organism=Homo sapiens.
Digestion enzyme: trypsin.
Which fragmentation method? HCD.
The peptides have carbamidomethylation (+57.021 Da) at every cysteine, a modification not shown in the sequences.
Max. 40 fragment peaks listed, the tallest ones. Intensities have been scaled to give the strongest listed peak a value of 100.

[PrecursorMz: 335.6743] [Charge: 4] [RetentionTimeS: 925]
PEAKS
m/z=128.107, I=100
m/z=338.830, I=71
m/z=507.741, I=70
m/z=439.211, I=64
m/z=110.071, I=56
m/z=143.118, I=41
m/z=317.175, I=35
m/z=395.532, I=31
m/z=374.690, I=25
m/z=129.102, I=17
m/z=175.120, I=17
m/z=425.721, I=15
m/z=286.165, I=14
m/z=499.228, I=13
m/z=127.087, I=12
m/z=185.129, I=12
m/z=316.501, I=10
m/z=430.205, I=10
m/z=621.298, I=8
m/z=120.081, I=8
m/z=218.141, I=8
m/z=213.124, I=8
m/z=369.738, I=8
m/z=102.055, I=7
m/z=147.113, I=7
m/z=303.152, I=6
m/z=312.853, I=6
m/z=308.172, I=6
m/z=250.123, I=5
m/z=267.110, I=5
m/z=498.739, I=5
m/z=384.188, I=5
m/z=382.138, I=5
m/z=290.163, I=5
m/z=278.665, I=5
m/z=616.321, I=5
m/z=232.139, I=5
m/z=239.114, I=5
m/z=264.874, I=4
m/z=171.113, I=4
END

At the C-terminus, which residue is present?
Arginine, symbol R.

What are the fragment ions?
[(175.120, "y1 +R"), (317.175, "y5(2+)"), (374.690, "y6(2+) +D"), (439.211, "y7(2+) +E"), (507.741, "y8(2+) +H"), (338.830, "y8(3+)"), (395.532, "y10(3+) +GI"), (213.124, "b2 +[Acetyl]-LG"), (232.139, "b4(2+) +IH"), (616.321, "y5-17"), (308.172, "y5-18(2+)"), (430.205, "y7-18(2+)"), (498.739, "y8-18(2+)"), (499.228, "y8-17(2+)"), (128.107, "a1"), (185.129, "a2"), (143.118, "int GI-28"), (171.113, "int GI"), (239.114, "int HE-28"), (267.110, "int HE"), (382.138, "int HED"), (102.055, "immonium E"), (110.071, "immonium H")]

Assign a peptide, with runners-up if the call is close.
[Acetyl]-LGIHEDSTNRR (99%)

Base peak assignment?
m/z 128.107 is due to a1, that is, the first residue (L), charge 1+, minus CO.

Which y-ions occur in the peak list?
y1, y5, y6, y7, y8 and y10.

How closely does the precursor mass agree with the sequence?
theoretical_mz=335.6733; error=+3.0 ppm.

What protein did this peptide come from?
Heat shock protein HSP 90-beta (HSP90AB1, P08238), residues 439 to 449.